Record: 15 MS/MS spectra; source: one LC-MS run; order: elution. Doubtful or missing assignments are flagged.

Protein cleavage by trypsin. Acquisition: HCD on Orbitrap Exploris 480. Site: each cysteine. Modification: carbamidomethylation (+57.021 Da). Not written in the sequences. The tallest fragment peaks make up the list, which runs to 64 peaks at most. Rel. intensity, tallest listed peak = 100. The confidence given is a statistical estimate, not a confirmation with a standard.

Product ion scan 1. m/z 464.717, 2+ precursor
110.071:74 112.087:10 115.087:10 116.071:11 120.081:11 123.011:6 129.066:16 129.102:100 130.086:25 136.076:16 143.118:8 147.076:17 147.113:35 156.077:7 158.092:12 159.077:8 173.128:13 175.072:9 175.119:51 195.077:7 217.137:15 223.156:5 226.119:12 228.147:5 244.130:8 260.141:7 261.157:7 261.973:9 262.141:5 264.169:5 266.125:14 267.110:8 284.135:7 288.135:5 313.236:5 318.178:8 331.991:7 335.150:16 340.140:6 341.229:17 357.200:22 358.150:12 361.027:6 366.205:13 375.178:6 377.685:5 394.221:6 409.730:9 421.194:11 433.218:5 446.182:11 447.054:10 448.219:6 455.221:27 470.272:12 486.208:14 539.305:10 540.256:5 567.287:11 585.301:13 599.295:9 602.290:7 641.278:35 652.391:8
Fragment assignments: nothing assigned
Putative IDs: unidentified

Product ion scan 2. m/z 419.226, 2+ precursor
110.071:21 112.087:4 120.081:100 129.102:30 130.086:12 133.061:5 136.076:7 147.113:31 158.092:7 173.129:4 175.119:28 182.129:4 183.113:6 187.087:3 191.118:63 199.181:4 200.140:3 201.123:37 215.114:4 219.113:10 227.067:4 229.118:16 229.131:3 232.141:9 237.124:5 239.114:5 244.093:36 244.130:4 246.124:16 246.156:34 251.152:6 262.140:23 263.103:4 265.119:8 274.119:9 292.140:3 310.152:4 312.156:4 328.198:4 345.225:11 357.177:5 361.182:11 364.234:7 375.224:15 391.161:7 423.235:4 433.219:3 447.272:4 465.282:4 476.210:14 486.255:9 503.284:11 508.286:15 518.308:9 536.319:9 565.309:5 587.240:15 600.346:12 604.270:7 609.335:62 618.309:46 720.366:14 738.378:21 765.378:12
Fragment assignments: y1 +R = 175.119, y2 +G = 232.141, y3 +I = 345.225, y4 +Y = 508.286, y5 +T = 609.335, y6 +E = 738.378, b2 +VE = 229.118, y1-NH3 = 158.092, y2-NH3 = 215.114, y3-NH3 = 328.198, y6-H2O = 720.366, y6-NH3^2 = 361.182, b3-H2O = 312.156, a2 = 201.123, imm(R-NH3) = 112.087, imm(Y) = 136.076
Putative IDs:
1. VETYIGR - almost certain, 99%
Chemical formula: C37H60N10O12; Theoretical neutral mass: 836.4392 Da; Intensity explained: 28%; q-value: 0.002

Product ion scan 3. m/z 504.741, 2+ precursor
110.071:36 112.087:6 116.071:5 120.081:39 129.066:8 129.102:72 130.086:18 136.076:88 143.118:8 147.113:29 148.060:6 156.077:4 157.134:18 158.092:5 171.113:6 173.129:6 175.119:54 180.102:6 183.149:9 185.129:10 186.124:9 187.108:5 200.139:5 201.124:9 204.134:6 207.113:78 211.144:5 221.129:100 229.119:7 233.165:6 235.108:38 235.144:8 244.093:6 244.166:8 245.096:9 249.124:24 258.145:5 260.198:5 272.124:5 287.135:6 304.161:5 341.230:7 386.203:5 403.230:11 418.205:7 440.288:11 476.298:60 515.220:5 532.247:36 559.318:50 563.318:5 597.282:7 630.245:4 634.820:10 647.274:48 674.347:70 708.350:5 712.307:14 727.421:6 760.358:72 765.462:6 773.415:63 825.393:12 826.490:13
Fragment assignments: y1 +R = 175.119, y4 +GAD = 418.205, y5 +N = 532.247, y6 +D = 647.274, y7 +L = 760.358, b2 +TF = 249.124, y1-NH3 = 158.092, y5-NH3 = 515.220, y6-NH3 = 630.245, a2 = 221.129, internal GAD = 244.093, imm(R-NH3) = 112.087, imm(F) = 120.081
Putative IDs:
1. TFLDNGADR - highly likely, 90%
Chemical formula: C42H65N13O16; Theoretical neutral mass: 1007.4672 Da; Intensity explained: 31%; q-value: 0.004

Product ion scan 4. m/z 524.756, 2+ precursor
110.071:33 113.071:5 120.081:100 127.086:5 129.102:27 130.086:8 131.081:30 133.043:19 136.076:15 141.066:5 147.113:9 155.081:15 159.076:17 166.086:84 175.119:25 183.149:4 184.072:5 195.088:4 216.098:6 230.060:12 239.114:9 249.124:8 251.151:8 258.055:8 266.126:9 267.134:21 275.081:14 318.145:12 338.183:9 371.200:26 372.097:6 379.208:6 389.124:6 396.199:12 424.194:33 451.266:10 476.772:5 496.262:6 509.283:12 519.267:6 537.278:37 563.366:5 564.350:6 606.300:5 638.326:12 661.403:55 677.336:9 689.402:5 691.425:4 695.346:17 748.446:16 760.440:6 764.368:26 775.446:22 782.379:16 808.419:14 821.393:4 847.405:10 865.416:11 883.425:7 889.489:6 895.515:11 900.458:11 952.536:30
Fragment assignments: nothing assigned
Putative IDs: no peptide assigned

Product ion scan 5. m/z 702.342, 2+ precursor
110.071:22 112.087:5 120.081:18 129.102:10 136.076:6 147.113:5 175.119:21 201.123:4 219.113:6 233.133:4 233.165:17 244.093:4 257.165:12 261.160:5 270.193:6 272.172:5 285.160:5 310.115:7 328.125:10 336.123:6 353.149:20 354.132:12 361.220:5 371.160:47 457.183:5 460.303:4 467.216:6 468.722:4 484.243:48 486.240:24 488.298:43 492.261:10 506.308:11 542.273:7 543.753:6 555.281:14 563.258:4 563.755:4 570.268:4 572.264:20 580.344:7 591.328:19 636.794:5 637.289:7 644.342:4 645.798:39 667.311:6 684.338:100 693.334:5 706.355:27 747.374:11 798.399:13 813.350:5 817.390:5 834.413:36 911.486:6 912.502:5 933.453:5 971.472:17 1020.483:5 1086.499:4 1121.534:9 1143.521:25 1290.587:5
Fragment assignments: nothing assigned
Putative IDs: unassigned

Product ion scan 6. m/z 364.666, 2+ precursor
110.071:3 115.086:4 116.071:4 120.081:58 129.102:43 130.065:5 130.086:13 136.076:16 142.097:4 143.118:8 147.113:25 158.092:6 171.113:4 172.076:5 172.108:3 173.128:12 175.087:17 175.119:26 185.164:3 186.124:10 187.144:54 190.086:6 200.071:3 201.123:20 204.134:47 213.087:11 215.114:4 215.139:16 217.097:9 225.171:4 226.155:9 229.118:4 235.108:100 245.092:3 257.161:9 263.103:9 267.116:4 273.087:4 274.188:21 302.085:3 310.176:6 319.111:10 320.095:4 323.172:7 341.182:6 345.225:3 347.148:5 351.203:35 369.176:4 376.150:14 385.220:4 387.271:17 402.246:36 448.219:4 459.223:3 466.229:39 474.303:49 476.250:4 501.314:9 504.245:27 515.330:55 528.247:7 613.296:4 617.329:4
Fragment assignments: nothing assigned
Putative IDs: no peptide assigned
Several fragments fit a peptide of similar m/z: KPDYISLVR/3 at m/z 364.21, with y1 = 175.119, b2 = 226.155, y2 = 274.188, b3 = 341.182, y3 = 387.271, y4 = 474.303, b4 = 504.245, b5 = 617.329

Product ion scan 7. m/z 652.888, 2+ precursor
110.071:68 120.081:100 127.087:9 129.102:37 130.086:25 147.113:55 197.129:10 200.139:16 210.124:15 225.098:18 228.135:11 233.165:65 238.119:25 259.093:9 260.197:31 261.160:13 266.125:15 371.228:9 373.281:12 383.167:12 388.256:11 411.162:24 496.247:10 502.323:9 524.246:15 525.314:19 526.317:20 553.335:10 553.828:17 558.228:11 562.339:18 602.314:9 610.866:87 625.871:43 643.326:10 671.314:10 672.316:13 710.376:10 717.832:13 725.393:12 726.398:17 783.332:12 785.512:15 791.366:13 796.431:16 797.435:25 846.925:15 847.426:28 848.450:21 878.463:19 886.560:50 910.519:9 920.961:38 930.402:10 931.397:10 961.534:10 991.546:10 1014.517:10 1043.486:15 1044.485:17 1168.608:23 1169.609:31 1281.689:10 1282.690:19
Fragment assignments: nothing assigned
Putative IDs: not identified

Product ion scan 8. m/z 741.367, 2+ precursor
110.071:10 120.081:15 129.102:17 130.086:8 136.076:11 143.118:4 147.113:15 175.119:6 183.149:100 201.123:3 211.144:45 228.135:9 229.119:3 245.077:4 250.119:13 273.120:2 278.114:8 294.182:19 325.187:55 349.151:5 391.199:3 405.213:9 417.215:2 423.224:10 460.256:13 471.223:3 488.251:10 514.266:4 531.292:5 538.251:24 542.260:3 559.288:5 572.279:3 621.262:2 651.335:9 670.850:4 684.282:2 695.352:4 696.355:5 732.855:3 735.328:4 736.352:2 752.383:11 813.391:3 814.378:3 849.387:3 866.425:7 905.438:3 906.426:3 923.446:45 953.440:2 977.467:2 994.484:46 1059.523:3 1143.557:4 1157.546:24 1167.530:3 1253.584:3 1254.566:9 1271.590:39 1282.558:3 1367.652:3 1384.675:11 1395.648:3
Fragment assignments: nothing assigned
Putative IDs: no reliable match

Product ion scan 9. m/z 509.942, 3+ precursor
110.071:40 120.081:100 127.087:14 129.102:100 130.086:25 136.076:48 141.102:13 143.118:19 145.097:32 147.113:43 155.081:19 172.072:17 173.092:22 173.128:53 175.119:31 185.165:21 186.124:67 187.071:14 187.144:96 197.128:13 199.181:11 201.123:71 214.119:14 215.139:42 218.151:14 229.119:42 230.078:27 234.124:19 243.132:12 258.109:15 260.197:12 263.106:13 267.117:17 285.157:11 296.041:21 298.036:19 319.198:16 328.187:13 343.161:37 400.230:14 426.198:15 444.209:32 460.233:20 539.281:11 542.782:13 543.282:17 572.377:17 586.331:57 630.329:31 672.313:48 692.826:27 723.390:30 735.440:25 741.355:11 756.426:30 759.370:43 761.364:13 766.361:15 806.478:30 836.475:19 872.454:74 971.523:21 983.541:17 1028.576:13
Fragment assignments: nothing assigned
Putative IDs: no reliable match

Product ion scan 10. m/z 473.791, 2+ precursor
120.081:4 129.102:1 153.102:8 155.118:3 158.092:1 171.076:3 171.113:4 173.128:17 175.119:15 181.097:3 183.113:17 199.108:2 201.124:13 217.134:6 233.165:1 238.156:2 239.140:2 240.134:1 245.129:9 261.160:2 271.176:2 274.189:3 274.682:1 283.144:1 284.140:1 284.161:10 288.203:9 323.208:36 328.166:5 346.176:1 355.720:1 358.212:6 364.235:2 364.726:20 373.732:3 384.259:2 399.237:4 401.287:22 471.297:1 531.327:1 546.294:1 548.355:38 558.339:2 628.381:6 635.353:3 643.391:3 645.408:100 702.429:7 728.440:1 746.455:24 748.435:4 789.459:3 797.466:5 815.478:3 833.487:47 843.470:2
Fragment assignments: y1 +R = 175.119, y2 +L = 288.203, y3 +I = 401.287, y4 +F = 548.355, y4^2 = 274.682, y5 +P = 645.408, y5^2 = 323.208, y6 +T = 746.455, y6^2 = 373.732, y7 +S = 833.487, b2 +IS = 201.124, b5 +TPF = 546.294, y1-NH3 = 158.092, y2-NH3 = 271.176, y3-NH3 = 384.259, y4-NH3 = 531.327, y5-NH3 = 628.381, y6-H2O = 728.440, y6-H2O^2 = 364.726, y7-H2O = 815.478, b2-H2O = 183.113, b3-H2O = 284.161, a2 = 173.128, internal TP-CO = 171.113, internal TP-H2O = 181.097, internal TP = 199.108, internal PF-CO = 217.134, internal FI-CO = 233.165, internal PF = 245.129, internal FI = 261.160, internal TPF-H2O = 328.166, internal TPF = 346.176, internal PFI = 358.212, internal PFIL = 471.297, imm(F) = 120.081
Putative IDs:
1. ISTPFILR - almost certain, 99%
Chemical formula: C45H75N11O11; Theoretical neutral mass: 945.5648 Da; Intensity explained: 88%; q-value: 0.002

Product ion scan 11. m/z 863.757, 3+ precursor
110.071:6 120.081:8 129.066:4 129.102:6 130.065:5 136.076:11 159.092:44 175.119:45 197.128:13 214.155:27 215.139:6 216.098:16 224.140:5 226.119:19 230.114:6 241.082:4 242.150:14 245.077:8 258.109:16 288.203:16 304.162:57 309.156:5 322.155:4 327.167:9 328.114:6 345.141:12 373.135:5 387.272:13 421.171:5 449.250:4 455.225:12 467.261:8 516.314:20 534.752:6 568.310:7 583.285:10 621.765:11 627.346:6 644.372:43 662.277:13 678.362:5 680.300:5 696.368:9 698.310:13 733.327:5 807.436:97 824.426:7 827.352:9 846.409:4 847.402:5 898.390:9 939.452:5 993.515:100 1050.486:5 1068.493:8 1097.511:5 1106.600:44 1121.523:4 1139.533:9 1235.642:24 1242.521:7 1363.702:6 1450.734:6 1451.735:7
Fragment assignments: nothing assigned
Putative IDs: none found

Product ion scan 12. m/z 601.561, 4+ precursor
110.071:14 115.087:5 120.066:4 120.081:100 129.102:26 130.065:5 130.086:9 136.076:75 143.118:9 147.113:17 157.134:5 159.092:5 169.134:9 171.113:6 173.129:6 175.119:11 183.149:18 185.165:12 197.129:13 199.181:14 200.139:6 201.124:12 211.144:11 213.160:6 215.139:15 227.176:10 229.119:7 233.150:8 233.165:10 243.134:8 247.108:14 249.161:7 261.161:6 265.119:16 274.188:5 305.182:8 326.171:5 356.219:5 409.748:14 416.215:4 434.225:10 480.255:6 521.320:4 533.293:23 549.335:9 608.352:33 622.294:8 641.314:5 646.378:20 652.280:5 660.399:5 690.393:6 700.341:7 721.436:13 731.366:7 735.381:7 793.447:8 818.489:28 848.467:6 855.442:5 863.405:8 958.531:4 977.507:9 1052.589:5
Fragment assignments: y1 +K = 147.113, y4 +AFR = 521.320, y4^2 = 261.161, y5 +S = 608.352, y6 +I = 721.436, y7 +P = 818.489, y7^2 = 409.748, y9 +SF = 1052.589, y1-H2O = 129.102, y1-NH3 = 130.086, a2 = 265.119, internal PV-CO = 169.134, internal IS-CO = 173.129, internal IP-CO = 183.149, internal PV = 197.129, internal IS = 201.124, internal IP = 211.144, imm(H) = 110.071, imm(F) = 120.081, imm(Y) = 136.076
Putative IDs:
1. EYYTNSFHIPVSFPISAFRK - highly likely, 90%
Chemical formula: C115H163N27O30; Theoretical neutral mass: 2402.2059 Da; Intensity explained: 55%; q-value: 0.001

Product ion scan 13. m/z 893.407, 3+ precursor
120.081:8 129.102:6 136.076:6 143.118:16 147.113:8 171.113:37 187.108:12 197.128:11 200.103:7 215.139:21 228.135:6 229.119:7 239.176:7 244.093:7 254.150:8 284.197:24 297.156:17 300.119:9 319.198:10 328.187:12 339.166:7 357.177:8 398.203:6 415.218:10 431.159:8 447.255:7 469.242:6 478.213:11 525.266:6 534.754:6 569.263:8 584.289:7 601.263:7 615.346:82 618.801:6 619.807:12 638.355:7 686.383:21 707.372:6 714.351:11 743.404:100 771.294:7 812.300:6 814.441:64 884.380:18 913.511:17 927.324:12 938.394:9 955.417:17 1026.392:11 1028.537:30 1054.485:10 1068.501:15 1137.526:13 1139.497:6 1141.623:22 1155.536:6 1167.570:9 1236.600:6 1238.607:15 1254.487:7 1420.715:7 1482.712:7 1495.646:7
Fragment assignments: y7 = 812.300, y8 +D = 927.324, y9 +V = 1026.392, y11 +DI = 1254.487, y13 +LQ = 1495.646, b3 +EIN = 357.177, b3-H2O = 339.166, a2 = 215.139
Putative IDs:
1. EINGDQDIAQVLQDIVDAM[Oxidation]EHGHD - highly likely, 90%
Chemical formula: C110H172N32O44S; Theoretical neutral mass: 2677.1926 Da; Intensity explained: 9%; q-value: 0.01

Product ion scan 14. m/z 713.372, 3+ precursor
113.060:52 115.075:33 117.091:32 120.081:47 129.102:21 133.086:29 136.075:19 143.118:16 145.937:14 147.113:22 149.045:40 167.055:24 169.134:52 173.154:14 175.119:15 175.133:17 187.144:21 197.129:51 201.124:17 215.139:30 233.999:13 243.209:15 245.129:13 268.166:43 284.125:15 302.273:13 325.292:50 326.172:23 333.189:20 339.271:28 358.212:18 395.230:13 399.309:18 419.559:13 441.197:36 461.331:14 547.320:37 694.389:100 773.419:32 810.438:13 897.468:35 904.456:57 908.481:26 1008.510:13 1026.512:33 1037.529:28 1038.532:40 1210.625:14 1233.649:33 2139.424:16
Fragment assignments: nothing assigned
Putative IDs: unassigned

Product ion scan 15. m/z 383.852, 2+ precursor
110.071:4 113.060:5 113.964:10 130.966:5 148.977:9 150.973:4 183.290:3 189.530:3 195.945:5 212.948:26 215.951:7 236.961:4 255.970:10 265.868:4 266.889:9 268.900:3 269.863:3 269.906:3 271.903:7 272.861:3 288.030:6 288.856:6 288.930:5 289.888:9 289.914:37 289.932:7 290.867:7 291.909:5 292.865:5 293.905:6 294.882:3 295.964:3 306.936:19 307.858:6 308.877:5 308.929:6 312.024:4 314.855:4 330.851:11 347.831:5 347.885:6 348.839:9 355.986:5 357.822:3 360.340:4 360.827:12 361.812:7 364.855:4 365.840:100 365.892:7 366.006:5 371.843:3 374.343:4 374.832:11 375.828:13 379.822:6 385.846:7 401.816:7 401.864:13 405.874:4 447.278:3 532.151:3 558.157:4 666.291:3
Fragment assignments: nothing assigned
Putative IDs: no peptide assigned